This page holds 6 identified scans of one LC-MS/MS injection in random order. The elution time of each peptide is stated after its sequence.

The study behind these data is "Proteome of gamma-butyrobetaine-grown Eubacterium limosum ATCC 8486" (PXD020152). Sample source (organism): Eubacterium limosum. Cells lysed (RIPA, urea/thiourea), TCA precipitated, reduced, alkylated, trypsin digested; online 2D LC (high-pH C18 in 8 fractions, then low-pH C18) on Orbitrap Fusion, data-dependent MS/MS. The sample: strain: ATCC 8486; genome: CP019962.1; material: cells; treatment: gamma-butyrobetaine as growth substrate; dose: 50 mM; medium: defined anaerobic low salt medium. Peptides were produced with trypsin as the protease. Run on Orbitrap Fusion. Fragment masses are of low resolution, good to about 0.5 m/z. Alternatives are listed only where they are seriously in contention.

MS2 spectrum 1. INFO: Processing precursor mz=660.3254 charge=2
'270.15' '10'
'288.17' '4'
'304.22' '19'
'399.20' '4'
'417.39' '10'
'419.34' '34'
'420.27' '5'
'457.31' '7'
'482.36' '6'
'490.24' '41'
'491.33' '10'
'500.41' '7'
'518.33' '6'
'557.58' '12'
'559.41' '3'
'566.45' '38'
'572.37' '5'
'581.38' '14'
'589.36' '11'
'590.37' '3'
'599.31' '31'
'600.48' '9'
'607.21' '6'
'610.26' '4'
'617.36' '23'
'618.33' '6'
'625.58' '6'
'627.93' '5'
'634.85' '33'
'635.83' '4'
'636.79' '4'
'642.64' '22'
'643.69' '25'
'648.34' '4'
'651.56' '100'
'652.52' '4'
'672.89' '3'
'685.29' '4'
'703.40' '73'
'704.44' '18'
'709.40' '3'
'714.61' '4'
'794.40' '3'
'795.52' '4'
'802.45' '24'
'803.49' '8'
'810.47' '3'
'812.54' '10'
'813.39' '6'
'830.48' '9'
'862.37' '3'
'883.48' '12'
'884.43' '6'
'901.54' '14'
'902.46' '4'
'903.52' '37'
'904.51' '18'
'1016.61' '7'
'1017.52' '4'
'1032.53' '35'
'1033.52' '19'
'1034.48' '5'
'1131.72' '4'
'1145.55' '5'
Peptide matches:
#1 TSVETVNVADER | 0.99
Assigned peaks:
'270.15' '10' (b3-H2O)
'288.17' '4' (b3)
'304.22' '19' (y2)
'399.20' '4' (b4-H2O)
'417.39' '10' (b4)
'419.34' '34' (y3)
'420.27' '5' (y3+i)
'457.31' '7' (?)
'482.36' '6' (?)
'490.24' '41' (y4)
'491.33' '10' (y4+i)
'500.41' '7' (b5-H2O)
'518.33' '6' (b5)
'557.58' '12' (y10-H2O^2)
'559.41' '3' (?)
'566.45' '38' (y10^2)
'572.37' '5' (y5-NH3)
'581.38' '14' (?)
'589.36' '11' (y5)
'590.37' '3' (y5+i)
'599.31' '31' (b6-H2O)
'600.48' '9' (b6-H2O+i)
'607.21' '6' (?)
'610.26' '4' (?)
'617.36' '23' (b6)
'618.33' '6' (b6+i)
'625.58' '6' (?)
'627.93' '5' (?)
'634.85' '33' (?)
'635.83' '4' (?)
'636.79' '4' (?)
'642.64' '22' (?)
'643.69' '25' (?)
'648.34' '4' (?)
'651.56' '100' (prec-H2O^2)
'652.52' '4' (?)
'672.89' '3' (?)
'685.29' '4' (y6-H2O)
'703.40' '73' (y6)
'704.44' '18' (y6+i)
'709.40' '3' (?)
'714.61' '4' (?)
'794.40' '3' (?)
'795.52' '4' (?)
'802.45' '24' (y7)
'803.49' '8' (y7+i)
'810.47' '3' (?)
'812.54' '10' (b8-H2O)
'813.39' '6' (?)
'830.48' '9' (b8)
'862.37' '3' (?)
'883.48' '12' (b9-H2O)
'884.43' '6' (?)
'901.54' '14' (b9)
'902.46' '4' (b9+i)
'903.52' '37' (y8)
'904.51' '18' (y8+i)
'1016.61' '7' (b10)
'1017.52' '4' (b10+i)
'1032.53' '35' (y9)
'1033.52' '19' (y9+i)
'1034.48' '5' (?)
'1131.72' '4' (y10)
'1145.55' '5' (b11)
tR = 23.2 min

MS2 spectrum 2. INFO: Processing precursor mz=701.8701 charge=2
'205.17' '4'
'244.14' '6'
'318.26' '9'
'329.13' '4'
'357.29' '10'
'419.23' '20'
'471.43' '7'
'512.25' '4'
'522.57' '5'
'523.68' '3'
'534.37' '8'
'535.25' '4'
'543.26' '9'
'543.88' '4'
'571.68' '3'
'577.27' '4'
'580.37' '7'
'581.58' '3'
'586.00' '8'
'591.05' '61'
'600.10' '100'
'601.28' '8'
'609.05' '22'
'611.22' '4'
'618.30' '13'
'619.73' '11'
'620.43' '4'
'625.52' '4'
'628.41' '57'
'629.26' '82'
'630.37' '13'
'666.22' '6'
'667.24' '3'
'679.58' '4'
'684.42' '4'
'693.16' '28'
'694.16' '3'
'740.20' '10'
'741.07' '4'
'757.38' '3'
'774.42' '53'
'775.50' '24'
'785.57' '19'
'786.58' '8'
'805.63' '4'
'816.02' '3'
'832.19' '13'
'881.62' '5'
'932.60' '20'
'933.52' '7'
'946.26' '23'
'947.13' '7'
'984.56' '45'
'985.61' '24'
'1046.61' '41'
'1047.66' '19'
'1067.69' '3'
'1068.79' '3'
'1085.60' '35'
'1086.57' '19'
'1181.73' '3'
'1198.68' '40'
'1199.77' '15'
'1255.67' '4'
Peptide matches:
#1 DAGLNFRPITLGE | 0.99
Assigned peaks:
'205.17' '4' (y2)
'244.14' '6' (b3)
'318.26' '9' (y3)
'329.13' '4' (a4)
'357.29' '10' (b4)
'419.23' '20' (y4)
'471.43' '7' (?)
'512.25' '4' (?)
'522.57' '5' (?)
'523.68' '3' (?)
'534.37' '8' (?)
'535.25' '4' (?)
'543.26' '9' (b10^2)
'543.88' '4' (?)
'571.68' '3' (?)
'577.27' '4' (?)
'580.37' '7' (y10^2)
'581.58' '3' (?)
'586.00' '8' (?)
'591.05' '61' (?)
'600.10' '100' (b11^2 or y11-H2O^2)
'601.28' '8' (?)
'609.05' '22' (y11^2)
'611.22' '4' (?)
'618.30' '13' (b6)
'619.73' '11' (?)
'620.43' '4' (?)
'625.52' '4' (?)
'628.41' '57' (b12^2)
'629.26' '82' (y6)
'630.37' '13' (y6+i)
'666.22' '6' (?)
'667.24' '3' (?)
'679.58' '4' (?)
'684.42' '4' (?)
'693.16' '28' (prec-H2O^2)
'694.16' '3' (?)
'740.20' '10' (?)
'741.07' '4' (?)
'757.38' '3' (b7-NH3)
'774.42' '53' (b7)
'775.50' '24' (b7+i)
'785.57' '19' (y7)
'786.58' '8' (y7+i)
'805.63' '4' (?)
'816.02' '3' (?)
'832.19' '13' (?)
'881.62' '5' (?)
'932.60' '20' (y8)
'933.52' '7' (y8+i)
'946.26' '23' (?)
'947.13' '7' (?)
'984.56' '45' (b9)
'985.61' '24' (b9+i)
'1046.61' '41' (y9)
'1047.66' '19' (y9+i)
'1067.69' '3' (b10-H2O)
'1068.79' '3' (?)
'1085.60' '35' (b10)
'1086.57' '19' (b10+i)
'1181.73' '3' (b11-NH3)
'1198.68' '40' (b11)
'1199.77' '15' (b11+i)
'1255.67' '4' (b12)
tR = 32.9 min

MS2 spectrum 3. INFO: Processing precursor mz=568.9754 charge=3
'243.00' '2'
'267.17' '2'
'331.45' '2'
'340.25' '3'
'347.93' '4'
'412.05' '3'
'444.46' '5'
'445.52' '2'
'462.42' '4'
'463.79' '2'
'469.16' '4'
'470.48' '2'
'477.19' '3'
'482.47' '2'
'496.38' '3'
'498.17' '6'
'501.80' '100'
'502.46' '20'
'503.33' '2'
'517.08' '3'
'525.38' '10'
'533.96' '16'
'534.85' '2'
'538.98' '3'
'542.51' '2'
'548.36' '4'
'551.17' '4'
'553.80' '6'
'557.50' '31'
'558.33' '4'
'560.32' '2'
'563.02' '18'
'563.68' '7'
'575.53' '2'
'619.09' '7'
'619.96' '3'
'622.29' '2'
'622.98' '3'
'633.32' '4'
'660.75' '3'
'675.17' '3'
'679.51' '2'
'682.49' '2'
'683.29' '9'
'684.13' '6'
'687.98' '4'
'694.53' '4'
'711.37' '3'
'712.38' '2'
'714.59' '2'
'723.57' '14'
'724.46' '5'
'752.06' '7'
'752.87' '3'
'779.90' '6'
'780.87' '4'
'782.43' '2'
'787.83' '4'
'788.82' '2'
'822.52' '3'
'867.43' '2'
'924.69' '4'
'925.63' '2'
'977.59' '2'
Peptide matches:
#1 MAHEIEATGAHILAIK | 0.99
Assigned peaks:
'243.00' '2' (?)
'267.17' '2' (?)
'331.45' '2' (y3)
'340.25' '3' (b3)
'347.93' '4' (?)
'412.05' '3' (y8^2)
'444.46' '5' (y4)
'445.52' '2' (?)
'462.42' '4' (?)
'463.79' '2' (?)
'469.16' '4' (b4)
'470.48' '2' (?)
'477.19' '3' (?)
'482.47' '2' (?)
'496.38' '3' (?)
'498.17' '6' (?)
'501.80' '100' (y14^3)
'502.46' '20' (?)
'503.33' '2' (?)
'517.08' '3' (?)
'525.38' '10' (y15^3)
'533.96' '16' (?)
'534.85' '2' (?)
'538.98' '3' (?)
'542.51' '2' (?)
'548.36' '4' (?)
'551.17' '4' (?)
'553.80' '6' (?)
'557.50' '31' (y5)
'558.33' '4' (y5+i)
'560.32' '2' (?)
'563.02' '18' (?)
'563.68' '7' (?)
'575.53' '2' (?)
'619.09' '7' (y12^2)
'619.96' '3' (?)
'622.29' '2' (?)
'622.98' '3' (?)
'633.32' '4' (?)
'660.75' '3' (?)
'675.17' '3' (?)
'679.51' '2' (?)
'682.49' '2' (?)
'683.29' '9' (y13^2 or a6)
'684.13' '6' (?)
'687.98' '4' (b13^2)
'694.53' '4' (y6)
'711.37' '3' (b6)
'712.38' '2' (b6+i)
'714.59' '2' (?)
'723.57' '14' (b14^2)
'724.46' '5' (?)
'752.06' '7' (y14^2)
'752.87' '3' (?)
'779.90' '6' (?)
'780.87' '4' (?)
'782.43' '2' (b7)
'787.83' '4' (?)
'788.82' '2' (?)
'822.52' '3' (y8)
'867.43' '2' (?)
'924.69' '4' (?)
'925.63' '2' (?)
'977.59' '2' (?)
tR = 27.3 min

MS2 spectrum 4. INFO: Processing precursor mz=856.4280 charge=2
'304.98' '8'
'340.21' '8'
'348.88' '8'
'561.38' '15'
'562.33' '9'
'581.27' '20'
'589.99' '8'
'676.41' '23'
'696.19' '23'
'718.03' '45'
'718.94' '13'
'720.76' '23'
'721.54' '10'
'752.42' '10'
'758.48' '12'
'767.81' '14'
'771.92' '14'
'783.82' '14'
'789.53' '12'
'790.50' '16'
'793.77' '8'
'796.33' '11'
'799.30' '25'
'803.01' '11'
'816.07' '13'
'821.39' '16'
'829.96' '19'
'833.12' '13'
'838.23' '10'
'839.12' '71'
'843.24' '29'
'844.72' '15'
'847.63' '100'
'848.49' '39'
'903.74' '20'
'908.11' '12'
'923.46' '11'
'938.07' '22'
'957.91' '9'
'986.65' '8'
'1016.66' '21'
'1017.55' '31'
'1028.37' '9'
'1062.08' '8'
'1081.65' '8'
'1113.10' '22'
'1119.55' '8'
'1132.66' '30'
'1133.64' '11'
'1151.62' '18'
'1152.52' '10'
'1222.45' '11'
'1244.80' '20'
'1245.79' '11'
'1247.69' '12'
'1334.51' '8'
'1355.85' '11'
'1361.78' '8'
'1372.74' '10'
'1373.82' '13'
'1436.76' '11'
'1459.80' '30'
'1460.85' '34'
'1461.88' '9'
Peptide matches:
#1 DHSQLDNLIDAELTK | 0.99
Assigned peaks:
'304.98' '8' (?)
'340.21' '8' (b3)
'348.88' '8' (?)
'561.38' '15' (y5)
'562.33' '9' (?)
'581.27' '20' (b5)
'589.99' '8' (?)
'676.41' '23' (y6)
'696.19' '23' (?)
'718.03' '45' (?)
'718.94' '13' (?)
'720.76' '23' (?)
'721.54' '10' (?)
'752.42' '10' (?)
'758.48' '12' (?)
'767.81' '14' (?)
'771.92' '14' (?)
'783.82' '14' (?)
'789.53' '12' (y7)
'790.50' '16' (?)
'793.77' '8' (?)
'796.33' '11' (?)
'799.30' '25' (?)
'803.01' '11' (?)
'816.07' '13' (?)
'821.39' '16' (?)
'829.96' '19' (?)
'833.12' '13' (?)
'838.23' '10' (?)
'839.12' '71' (?)
'843.24' '29' (?)
'844.72' '15' (?)
'847.63' '100' (prec-H2O^2)
'848.49' '39' (?)
'903.74' '20' (?)
'908.11' '12' (?)
'923.46' '11' (b8)
'938.07' '22' (?)
'957.91' '9' (?)
'986.65' '8' (?)
'1016.66' '21' (y9)
'1017.55' '31' (?)
'1028.37' '9' (?)
'1062.08' '8' (?)
'1081.65' '8' (?)
'1113.10' '22' (?)
'1119.55' '8' (?)
'1132.66' '30' (?)
'1133.64' '11' (?)
'1151.62' '18' (b10)
'1152.52' '10' (b10+i)
'1222.45' '11' (?)
'1244.80' '20' (y11)
'1245.79' '11' (y11+i)
'1247.69' '12' (?)
'1334.51' '8' (?)
'1355.85' '11' (?)
'1361.78' '8' (?)
'1372.74' '10' (y12)
'1373.82' '13' (?)
'1436.76' '11' (a13)
'1459.80' '30' (y13)
'1460.85' '34' (?)
'1461.88' '9' (?)
tR = 32.1 min

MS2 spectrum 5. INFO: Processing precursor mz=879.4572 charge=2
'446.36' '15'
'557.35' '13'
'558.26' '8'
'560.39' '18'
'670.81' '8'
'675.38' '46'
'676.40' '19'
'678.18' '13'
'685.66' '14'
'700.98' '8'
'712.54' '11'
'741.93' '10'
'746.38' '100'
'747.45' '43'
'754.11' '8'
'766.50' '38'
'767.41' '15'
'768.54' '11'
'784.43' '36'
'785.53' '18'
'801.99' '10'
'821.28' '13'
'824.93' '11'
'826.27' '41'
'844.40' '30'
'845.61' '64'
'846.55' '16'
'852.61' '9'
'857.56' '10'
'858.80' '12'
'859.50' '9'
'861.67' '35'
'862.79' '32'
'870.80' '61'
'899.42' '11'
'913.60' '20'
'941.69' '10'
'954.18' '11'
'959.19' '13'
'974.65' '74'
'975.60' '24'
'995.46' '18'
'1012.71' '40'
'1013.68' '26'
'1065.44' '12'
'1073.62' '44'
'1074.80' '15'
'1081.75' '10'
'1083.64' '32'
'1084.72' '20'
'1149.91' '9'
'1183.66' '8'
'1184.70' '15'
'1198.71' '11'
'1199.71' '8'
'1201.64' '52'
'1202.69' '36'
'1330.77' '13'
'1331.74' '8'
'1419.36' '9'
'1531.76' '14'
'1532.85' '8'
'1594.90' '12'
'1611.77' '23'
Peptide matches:
#1 IINSEQVEVADNWLK | 0.99
Assigned peaks:
'446.36' '15' (y3)
'557.35' '13' (b5)
'558.26' '8' (?)
'560.39' '18' (y4)
'670.81' '8' (?)
'675.38' '46' (y5)
'676.40' '19' (y5+i)
'678.18' '13' (?)
'685.66' '14' (?)
'700.98' '8' (?)
'712.54' '11' (?)
'741.93' '10' (?)
'746.38' '100' (y6)
'747.45' '43' (y6+i)
'754.11' '8' (?)
'766.50' '38' (y13^2 or b7-H2O)
'767.41' '15' (?)
'768.54' '11' (?)
'784.43' '36' (b7)
'785.53' '18' (b7+i)
'801.99' '10' (?)
'821.28' '13' (?)
'824.93' '11' (?)
'826.27' '41' (?)
'844.40' '30' (?)
'845.61' '64' (y7)
'846.55' '16' (y7+i)
'852.61' '9' (?)
'857.56' '10' (?)
'858.80' '12' (?)
'859.50' '9' (?)
'861.67' '35' (?)
'862.79' '32' (?)
'870.80' '61' (prec-H2O^2)
'899.42' '11' (?)
'913.60' '20' (b8)
'941.69' '10' (?)
'954.18' '11' (?)
'959.19' '13' (?)
'974.65' '74' (y8)
'975.60' '24' (y8+i)
'995.46' '18' (b9-NH3)
'1012.71' '40' (b9)
'1013.68' '26' (b9+i)
'1065.44' '12' (?)
'1073.62' '44' (y9)
'1074.80' '15' (y9+i)
'1081.75' '10' (?)
'1083.64' '32' (b10)
'1084.72' '20' (b10+i)
'1149.91' '9' (?)
'1183.66' '8' (y10-H2O)
'1184.70' '15' (y10-NH3)
'1198.71' '11' (b11)
'1199.71' '8' (b11+i)
'1201.64' '52' (y10)
'1202.69' '36' (y10+i)
'1330.77' '13' (y11)
'1331.74' '8' (y11+i)
'1419.36' '9' (?)
'1531.76' '14' (y13)
'1532.85' '8' (y13+i)
'1594.90' '12' (b14-NH3)
'1611.77' '23' (b14)
tR = 32.3 min

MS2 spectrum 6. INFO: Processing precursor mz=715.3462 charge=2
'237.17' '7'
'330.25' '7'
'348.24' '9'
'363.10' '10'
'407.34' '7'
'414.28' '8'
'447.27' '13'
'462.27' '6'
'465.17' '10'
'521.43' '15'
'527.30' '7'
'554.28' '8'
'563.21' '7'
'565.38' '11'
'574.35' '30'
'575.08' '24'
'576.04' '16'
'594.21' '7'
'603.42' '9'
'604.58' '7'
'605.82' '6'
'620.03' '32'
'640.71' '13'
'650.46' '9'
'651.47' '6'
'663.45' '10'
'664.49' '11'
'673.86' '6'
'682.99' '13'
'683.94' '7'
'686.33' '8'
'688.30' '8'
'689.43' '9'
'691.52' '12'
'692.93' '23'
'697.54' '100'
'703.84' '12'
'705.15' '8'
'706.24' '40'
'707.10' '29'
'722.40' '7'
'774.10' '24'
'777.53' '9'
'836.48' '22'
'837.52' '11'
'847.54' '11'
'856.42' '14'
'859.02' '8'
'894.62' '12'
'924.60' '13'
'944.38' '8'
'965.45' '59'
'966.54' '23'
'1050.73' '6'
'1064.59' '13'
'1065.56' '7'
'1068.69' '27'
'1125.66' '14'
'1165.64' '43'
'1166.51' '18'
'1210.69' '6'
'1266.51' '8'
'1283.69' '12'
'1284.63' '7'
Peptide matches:
#1 YTTVEDAENFIK | 0.99
Assigned peaks:
'237.17' '7' (a2)
'330.25' '7' (?)
'348.24' '9' (b3-H2O)
'363.10' '10' (?)
'407.34' '7' (y3)
'414.28' '8' (?)
'447.27' '13' (b4-H2O)
'462.27' '6' (?)
'465.17' '10' (b4)
'521.43' '15' (y4)
'527.30' '7' (?)
'554.28' '8' (?)
'563.21' '7' (?)
'565.38' '11' (?)
'574.35' '30' (?)
'575.08' '24' (?)
'576.04' '16' (?)
'594.21' '7' (b5)
'603.42' '9' (?)
'604.58' '7' (?)
'605.82' '6' (?)
'620.03' '32' (?)
'640.71' '13' (?)
'650.46' '9' (y5)
'651.47' '6' (?)
'663.45' '10' (?)
'664.49' '11' (?)
'673.86' '6' (?)
'682.99' '13' (?)
'683.94' '7' (?)
'686.33' '8' (?)
'688.30' '8' (?)
'689.43' '9' (?)
'691.52' '12' (?)
'692.93' '23' (?)
'697.54' '100' (?)
'703.84' '12' (?)
'705.15' '8' (?)
'706.24' '40' (prec-H2O^2)
'707.10' '29' (?)
'722.40' '7' (?)
'774.10' '24' (?)
'777.53' '9' (?)
'836.48' '22' (y7)
'837.52' '11' (y7+i)
'847.54' '11' (?)
'856.42' '14' (?)
'859.02' '8' (?)
'894.62' '12' (?)
'924.60' '13' (?)
'944.38' '8' (?)
'965.45' '59' (y8)
'966.54' '23' (y8+i)
'1050.73' '6' (?)
'1064.59' '13' (y9)
'1065.56' '7' (y9+i)
'1068.69' '27' (?)
'1125.66' '14' (?)
'1165.64' '43' (y10)
'1166.51' '18' (y10+i)
'1210.69' '6' (?)
'1266.51' '8' (b11-NH3 or y11)
'1283.69' '12' (b11)
'1284.63' '7' (b11+i)
tR = 29.8 min